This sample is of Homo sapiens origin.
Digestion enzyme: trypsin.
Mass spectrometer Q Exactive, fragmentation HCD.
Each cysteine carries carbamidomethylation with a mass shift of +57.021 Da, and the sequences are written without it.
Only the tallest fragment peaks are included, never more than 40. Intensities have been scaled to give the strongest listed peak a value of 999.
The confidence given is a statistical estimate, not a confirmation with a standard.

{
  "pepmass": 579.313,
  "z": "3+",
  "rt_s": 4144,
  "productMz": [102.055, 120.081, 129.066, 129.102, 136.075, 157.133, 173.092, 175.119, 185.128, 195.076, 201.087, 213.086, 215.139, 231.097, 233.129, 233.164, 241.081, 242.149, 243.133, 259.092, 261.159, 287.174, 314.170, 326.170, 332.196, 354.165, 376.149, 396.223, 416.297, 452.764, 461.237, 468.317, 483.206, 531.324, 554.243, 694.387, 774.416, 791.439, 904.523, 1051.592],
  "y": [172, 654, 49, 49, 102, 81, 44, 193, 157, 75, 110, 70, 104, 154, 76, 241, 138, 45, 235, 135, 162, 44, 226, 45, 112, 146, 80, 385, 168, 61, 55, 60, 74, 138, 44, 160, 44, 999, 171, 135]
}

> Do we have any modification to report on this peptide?
No modification to report.

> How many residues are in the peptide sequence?
Its length is 14 residues.

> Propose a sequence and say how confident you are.
EELEALFLPYDLKR, very high, 99%

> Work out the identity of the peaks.
175.119 is y1, 416.297 is y3, 531.324 is y4, 694.387 is y5, 791.439 is y6, 396.223 is y6²⁺, 904.523 is y7, 452.764 is y7²⁺, 1051.592 is y8, 259.092 is b2, 774.416 is y6-NH3, 241.081 is b2-H2O, 354.165 is b3-H2O, 483.206 is b4-H2O, 554.243 is b5-H2O, 102.055 is a1, 231.097 is a2, 157.133 is internal AL-CO, 173.092 is internal EA-CO, 185.128 is internal AL, 201.087 is internal EA, 215.139 is internal EL-CO, 233.164 is internal LF-CO, 243.133 is internal EL, 261.159 is internal LF, 314.170 is internal LEA, 332.196 is internal ALF, 376.149 is internal PYD, 461.237 is internal EALF, 120.081 is imm(F), 136.075 is imm(Y)